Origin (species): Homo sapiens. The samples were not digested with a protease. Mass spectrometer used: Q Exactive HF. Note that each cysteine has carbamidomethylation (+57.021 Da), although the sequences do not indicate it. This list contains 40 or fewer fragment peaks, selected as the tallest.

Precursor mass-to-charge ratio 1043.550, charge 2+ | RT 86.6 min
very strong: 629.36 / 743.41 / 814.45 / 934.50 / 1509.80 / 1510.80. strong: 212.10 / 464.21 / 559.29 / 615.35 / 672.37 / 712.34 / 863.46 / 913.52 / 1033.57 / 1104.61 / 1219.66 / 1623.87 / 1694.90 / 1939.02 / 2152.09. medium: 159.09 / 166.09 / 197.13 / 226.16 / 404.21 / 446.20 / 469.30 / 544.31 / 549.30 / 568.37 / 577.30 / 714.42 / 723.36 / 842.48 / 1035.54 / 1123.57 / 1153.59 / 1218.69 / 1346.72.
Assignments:
404.21,y3
629.36,y5
863.46,y7
934.50,y8
1033.57,y9
1104.61,y10
1346.72,y12
1509.80,y13
464.21,b5
577.30,b6
1939.02,b18
212.10,b3-H2O
446.20,b5-H2O
559.29,b6-H2O
549.30,a6
226.16,PK internal
1510.80,y13 M+1
Best match: GTAYAIYELAVASFPKKQE
Posterior probability: 0.99
Modified residues: none
Formula: C97H148N22O29
Theoretical neutral mass: 2085.0783 Da
Intensity explained: 50%
Cleavages seen: 10 of 18
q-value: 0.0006
From protein: Cytochrome c oxidase subunit 7A2, mitochondrial (COX7A2, P14406)
Protein's organism: Homo sapiens
Observed mass: 2085.085 Da